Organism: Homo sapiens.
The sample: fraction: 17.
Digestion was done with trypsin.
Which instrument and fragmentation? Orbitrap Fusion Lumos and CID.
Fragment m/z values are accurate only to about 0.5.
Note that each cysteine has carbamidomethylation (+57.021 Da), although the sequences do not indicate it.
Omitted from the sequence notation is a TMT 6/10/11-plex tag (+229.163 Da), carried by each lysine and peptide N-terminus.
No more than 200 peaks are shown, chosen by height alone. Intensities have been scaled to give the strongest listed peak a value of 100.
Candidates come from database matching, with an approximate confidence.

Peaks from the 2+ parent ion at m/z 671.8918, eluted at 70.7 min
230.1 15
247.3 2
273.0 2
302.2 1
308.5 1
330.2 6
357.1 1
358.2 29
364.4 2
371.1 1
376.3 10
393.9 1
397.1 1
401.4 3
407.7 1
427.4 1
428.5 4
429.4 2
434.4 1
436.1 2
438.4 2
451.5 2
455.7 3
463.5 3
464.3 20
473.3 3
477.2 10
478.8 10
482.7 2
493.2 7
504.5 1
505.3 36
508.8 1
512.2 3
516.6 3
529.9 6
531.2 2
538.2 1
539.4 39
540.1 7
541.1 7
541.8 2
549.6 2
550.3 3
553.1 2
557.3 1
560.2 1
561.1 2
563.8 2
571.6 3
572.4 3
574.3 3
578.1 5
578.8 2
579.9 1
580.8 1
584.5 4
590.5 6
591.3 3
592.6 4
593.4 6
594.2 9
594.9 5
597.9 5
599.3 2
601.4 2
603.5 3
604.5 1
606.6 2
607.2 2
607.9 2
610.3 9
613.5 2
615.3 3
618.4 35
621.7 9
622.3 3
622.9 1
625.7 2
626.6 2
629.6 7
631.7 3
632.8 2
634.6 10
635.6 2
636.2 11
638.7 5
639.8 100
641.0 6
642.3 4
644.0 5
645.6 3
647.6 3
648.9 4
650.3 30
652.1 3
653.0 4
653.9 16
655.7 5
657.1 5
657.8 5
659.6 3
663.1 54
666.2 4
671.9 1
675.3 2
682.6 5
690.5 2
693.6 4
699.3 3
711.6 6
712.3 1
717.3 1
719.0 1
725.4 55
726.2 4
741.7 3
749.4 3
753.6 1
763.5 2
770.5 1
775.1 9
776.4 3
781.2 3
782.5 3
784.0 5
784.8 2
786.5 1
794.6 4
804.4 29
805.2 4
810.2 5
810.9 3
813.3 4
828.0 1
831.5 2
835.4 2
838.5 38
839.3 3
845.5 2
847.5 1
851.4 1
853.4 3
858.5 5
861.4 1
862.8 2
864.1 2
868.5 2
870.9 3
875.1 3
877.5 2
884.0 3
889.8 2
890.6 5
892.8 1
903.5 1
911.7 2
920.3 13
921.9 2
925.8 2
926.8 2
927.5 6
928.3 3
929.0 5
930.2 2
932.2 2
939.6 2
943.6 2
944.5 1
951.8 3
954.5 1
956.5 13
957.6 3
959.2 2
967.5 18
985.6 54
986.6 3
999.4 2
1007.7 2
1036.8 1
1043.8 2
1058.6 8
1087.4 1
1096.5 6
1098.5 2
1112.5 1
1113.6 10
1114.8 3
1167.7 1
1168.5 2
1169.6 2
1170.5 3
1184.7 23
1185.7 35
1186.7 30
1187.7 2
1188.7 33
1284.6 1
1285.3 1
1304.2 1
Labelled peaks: y1 376.3, y2 539.4, y4 725.4, y5 838.5, y6 985.6, b1 358.2, b2 505.3, b3 618.4, b4 675.3, b5 804.4, b6 967.5, b3-17 601.4, a1 330.2, a2 477.2, prec-18^2 663.1, y6 M+1 986.6
Call: QFLGEYK (prob. 90%)
PTMs: only the fixed ones; Elemental formula: C58[13C]8H101N11[15N]2O16; Bond coverage: 6 of 6; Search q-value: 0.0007; Protein's organism: Homo sapiens; Measured neutral mass: 1341.769 Da; Residues the ladder does not order: none